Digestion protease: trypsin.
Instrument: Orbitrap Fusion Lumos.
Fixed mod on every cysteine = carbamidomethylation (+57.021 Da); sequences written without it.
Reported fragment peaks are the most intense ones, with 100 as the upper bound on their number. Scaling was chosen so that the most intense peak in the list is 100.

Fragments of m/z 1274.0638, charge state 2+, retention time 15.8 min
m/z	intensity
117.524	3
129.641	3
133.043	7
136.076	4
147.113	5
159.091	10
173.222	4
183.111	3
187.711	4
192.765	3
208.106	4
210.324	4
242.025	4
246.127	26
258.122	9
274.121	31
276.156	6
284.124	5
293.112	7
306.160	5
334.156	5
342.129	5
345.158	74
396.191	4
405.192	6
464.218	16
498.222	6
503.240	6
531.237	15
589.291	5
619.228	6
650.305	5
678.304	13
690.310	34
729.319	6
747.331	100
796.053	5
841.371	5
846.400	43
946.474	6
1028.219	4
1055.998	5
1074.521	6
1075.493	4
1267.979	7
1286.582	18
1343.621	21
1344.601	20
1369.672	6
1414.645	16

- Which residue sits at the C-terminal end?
  Lysine, K.

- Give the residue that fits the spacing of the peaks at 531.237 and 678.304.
  The residue mass of phenylalanine (F) is 147.068, which matches the gap of 147.067.

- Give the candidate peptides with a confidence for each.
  {"CLAWFYEYAGPDEVVGPEGMEK": "very strong"}

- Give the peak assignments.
  747.331: y7 | 345.158: b3 | 846.400: y8 | 690.310: y6 | 274.121: b2 | 246.127: a2 | 1343.621: y13 | 1286.582: y12 | 464.218: y4 | 1414.645: y14 | 531.237: b4 | 678.304: b5 | 159.091: imm. W | 258.122: AW internal | 293.112: YE internal | 133.043: a1 | 1074.521: y10 | 503.240: a4 | 729.319: y7-H2O | 276.156: y2 | 405.192: AWF internal | 334.156: WF internal | 306.160: WF-CO internal | 342.129: PDE internal | 147.113: y1 | 284.124: GPE internal | 841.371: b6 | 136.076: imm. Y

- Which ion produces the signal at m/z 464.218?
  The signal at m/z 464.218 corresponds to y4, namely the last 4 residues (GMEK), charge 1+.

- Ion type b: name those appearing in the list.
  b2, b3, b4, b5 and b6.

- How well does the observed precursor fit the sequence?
  The deviation from the calculated m/z of 1274.0640 is -0.1 ppm.